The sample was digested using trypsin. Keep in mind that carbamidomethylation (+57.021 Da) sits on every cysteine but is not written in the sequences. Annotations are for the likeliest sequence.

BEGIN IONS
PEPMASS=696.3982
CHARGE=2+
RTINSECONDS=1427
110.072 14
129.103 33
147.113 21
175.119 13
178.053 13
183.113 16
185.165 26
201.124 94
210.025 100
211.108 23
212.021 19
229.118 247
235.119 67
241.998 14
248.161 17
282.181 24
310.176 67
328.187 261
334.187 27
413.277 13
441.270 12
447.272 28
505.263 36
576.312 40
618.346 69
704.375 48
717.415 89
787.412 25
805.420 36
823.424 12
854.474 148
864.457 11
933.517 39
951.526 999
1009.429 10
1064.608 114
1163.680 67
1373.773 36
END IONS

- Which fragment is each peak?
  y1 at 147.113, y2 at 248.161, y4 at 505.263, y5 at 618.346, y6 at 717.415, y7 at 854.474, y8 at 951.526, y9 at 1064.608, y10 at 1163.680, b2 at 229.118, b3 at 328.187, b4 at 441.270, y1-H2O at 129.103, y8-H2O at 933.517, b2-H2O at 211.108, b3-H2O at 310.176, a2 at 201.124, a4 at 413.277, int(PH) at 235.119, int(PHV) at 334.187, int(VIPH) at 447.272, int(PHVIE) at 576.312, int(PHVIEQ) at 704.375, immonium H at 110.072

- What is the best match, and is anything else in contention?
  EVVIPHVIEQTK (confidence 99%)

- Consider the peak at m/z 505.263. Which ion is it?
  For m/z 505.263, the assignment is y4: the last 4 residues (EQTK), charge 1+.

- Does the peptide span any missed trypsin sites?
  None.

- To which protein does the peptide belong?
  Uncharacterized protein (ACA1_182020, L8HA38), residues 175 to 186.

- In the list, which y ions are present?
  y1, y2, y4, y5, y6, y7, y8, y9 and y10.